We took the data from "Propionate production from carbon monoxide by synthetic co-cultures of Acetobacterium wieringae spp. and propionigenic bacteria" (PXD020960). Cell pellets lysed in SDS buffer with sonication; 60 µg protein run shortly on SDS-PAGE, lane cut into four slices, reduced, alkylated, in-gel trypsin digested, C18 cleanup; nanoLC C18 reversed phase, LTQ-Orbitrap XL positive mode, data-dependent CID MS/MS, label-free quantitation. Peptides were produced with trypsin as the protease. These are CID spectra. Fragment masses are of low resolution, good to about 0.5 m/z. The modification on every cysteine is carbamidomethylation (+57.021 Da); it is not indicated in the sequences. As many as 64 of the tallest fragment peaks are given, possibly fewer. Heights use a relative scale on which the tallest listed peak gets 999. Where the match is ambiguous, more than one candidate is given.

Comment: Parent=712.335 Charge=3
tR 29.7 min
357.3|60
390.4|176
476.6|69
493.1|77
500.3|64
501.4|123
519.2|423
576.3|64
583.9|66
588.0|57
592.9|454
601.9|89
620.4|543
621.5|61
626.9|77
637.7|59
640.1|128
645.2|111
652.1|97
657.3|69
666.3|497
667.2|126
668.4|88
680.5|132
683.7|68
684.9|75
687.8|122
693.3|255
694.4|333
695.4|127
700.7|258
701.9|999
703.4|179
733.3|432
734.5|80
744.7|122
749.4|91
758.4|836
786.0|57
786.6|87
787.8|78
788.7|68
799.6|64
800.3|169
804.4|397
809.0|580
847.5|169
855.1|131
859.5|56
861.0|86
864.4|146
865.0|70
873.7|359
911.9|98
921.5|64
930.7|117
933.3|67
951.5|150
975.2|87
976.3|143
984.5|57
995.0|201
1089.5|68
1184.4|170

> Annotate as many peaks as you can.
[(390.4, "y3"), (519.2, "y4"), (620.4, "y5"), (733.3, "y6"), (804.4, "y7"), (951.5, "y8"), (476.6, "y8++"), (984.5, "b9"), (1184.4, "b11"), (592.9, "b11++"), (666.3, "b12++"), (701.9, "b13++"), (809.0, "b15++"), (873.7, "b16++"), (930.7, "b17++"), (995.0, "b18++"), (680.5, "y12-H2O++"), (583.9, "b11-H2O++"), (657.3, "b12-H2O++"), (749.4, "b14-H2O++"), (758.4, "b7 or b14++"), (621.5, "y5 iso1")]

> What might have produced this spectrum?
YLDHTGAPEAEFALTENEK [very strong]

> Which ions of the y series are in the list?
y3, y4, y5, y6, y7 and y8.